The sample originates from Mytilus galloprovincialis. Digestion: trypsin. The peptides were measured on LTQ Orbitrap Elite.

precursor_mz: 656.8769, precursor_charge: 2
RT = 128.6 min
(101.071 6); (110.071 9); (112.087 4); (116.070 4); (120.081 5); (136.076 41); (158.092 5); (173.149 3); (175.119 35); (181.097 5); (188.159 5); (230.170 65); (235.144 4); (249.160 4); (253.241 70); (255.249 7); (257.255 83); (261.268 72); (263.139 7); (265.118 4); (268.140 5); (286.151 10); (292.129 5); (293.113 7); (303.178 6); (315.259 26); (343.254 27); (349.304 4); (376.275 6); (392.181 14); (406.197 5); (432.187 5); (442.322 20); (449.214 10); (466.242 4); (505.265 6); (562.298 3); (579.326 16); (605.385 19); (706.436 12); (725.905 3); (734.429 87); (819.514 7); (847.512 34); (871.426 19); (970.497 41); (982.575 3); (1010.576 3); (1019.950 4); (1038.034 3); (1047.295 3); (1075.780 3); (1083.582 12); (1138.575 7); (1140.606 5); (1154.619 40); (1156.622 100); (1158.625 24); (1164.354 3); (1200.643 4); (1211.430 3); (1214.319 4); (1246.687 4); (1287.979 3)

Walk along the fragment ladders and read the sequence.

Given a precursor m/z of 656.8769 and a charge of 2+, the neutral mass equals 1311.739 Da.

y ions: C-terminus first, starting mass water plus a proton (19.018):
y1 175.119: +156.101 = R
y2 303.178: +128.059 = Q
y3 466.242: +163.064 = Y
y4 579.326: +113.084 = L/I
y6 871.426: +292.100 = perhaps E + Y (order unknown)
y7 970.497: +99.071 = V
From: last y ion; to: whole peptide (MH+); difference: 342.25 = L/I with the terminal +229.16

From the N-terminus, the b series, with one proton (1.007) as its origin:
b1 343.254: +342.247 = L/I with the terminal +229.16
b2 442.322: +99.068 = V
b3 605.385: +163.063 = Y
b4 734.429: +129.044 = E
b5 847.512: +113.083 = L/I
b6 1010.576: +163.064 = Y
From the last b ion to the whole peptide (MH+, less water): 284.16 = perhaps Q + R (order unknown)

The matching sequence is (+229.16)-IVYELYQR, which has a calculated mass of 1311.739 Da. Note that the steps do not separate L from I.

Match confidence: 0.99
Identified fragments: [(101.071, "Q immonium"), (112.087, "R-NH3 immonium"), (136.076, "Y immonium"), (158.092, "y1-NH3"), (175.119, "y1"), (230.170, "whole tag"), (286.151, "y2-NH3"), (303.178, "y2"), (315.259, "a1"), (343.254, "b1"), (392.181, "int VYE"), (406.197, "int YEL"), (442.322, "b2"), (449.214, "y3-NH3"), (466.242, "y3"), (505.265, "int VYEL"), (562.298, "y4-NH3"), (579.326, "y4"), (605.385, "b3"), (706.436, "a4"), (734.429, "b4"), (819.514, "a5"), (847.512, "b5"), (871.426, "y6"), (970.497, "y7"), (982.575, "a6"), (1010.576, "b6")]